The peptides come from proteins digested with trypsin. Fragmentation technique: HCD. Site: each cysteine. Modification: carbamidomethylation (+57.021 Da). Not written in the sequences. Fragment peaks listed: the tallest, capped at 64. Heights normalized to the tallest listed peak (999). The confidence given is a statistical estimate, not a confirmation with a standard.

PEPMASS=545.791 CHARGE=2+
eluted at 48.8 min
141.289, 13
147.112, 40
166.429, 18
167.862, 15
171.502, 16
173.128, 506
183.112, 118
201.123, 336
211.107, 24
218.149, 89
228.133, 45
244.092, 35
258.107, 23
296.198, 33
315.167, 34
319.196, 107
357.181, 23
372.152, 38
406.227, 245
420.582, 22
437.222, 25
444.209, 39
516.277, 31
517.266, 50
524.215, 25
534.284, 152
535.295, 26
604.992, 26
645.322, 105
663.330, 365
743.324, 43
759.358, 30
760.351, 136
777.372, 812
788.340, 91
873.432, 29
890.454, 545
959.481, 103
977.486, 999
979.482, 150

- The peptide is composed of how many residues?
  10 amino acid residues.

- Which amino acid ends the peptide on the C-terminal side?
  Residue: lysine (K).

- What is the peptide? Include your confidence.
  ISLNEQSTAK
How sure: 0.99
Other contenders: none

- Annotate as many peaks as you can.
  977.49 y9
777.37 y7
890.45 y8
173.13 a2
663.33 y6
201.12 b2
406.23 y4
534.28 y5
760.35 y7-17
183.11 b2-18
319.20 y3
645.32 y6-18
959.48 y9-18
218.15 y2
228.13 internal-LN
147.11 y1
444.21 internal-SLNE
372.15 internal-NEQ
244.09 internal-NE
315.17 internal-SLN
296.20 b3-18
516.28 y5-18
759.36 y7-18
873.43 b8
437.22 y8-17^2+
258.11 internal-EQ

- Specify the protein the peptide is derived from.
  Uncharacterized protein (Bd0161, Q6MRC7, Bdellovibrio bacteriovorus), residues 317 to 326.

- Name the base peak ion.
  For m/z 977.486, the assignment is y9: the last 9 residues (SLNEQSTAK), charge 1+.

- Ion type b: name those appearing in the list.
  b2 and b8.